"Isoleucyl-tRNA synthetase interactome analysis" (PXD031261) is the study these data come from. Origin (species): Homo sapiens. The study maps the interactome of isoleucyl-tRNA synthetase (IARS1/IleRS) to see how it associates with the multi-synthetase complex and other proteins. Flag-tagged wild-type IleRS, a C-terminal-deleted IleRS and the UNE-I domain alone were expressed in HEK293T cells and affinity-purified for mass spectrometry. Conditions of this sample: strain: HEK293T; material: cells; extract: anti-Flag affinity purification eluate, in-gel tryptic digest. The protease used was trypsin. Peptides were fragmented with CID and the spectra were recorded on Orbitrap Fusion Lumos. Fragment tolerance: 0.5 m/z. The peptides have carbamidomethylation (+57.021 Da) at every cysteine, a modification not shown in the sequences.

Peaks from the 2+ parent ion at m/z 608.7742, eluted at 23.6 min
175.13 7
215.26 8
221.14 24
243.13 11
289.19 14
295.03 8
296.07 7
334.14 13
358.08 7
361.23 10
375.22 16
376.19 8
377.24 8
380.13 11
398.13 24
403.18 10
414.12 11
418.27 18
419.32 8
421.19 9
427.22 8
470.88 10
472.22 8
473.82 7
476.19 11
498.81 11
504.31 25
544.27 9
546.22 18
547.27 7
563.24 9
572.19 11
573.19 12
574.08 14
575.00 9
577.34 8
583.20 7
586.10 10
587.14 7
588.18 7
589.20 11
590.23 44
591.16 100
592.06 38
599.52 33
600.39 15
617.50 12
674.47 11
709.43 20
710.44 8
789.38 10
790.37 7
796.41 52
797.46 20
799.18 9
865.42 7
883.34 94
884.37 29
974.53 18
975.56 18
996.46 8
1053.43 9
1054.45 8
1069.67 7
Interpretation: YGLSSM(diox)QGWR - fairly confident, 90%
Mods: dioxidation on M6 | Elemental formula: C52H77N15O17S | Error: -0.3 ppm | Matched intensity: 40% | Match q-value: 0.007 | Observed mass: 1215.534 Da
What each peak is: 883.34 is y7, 796.41 is y6, 599.52 is precursor-H2O²⁺, 884.37 is y7 M+1, 221.14 is b2, 709.43 is y5, 797.46 is y6 M+1, 546.22 is y4, 418.27 is y3, 334.14 is b3, 498.81 is y8²⁺, 361.23 is y2, 403.18 is b4-H2O, 1053.43 is y9, 799.18 is b7, 421.19 is b4, 710.44 is y5 M+1, 996.46 is y8, 865.42 is y7-H2O, 175.13 is y1, 547.27 is y4 M+1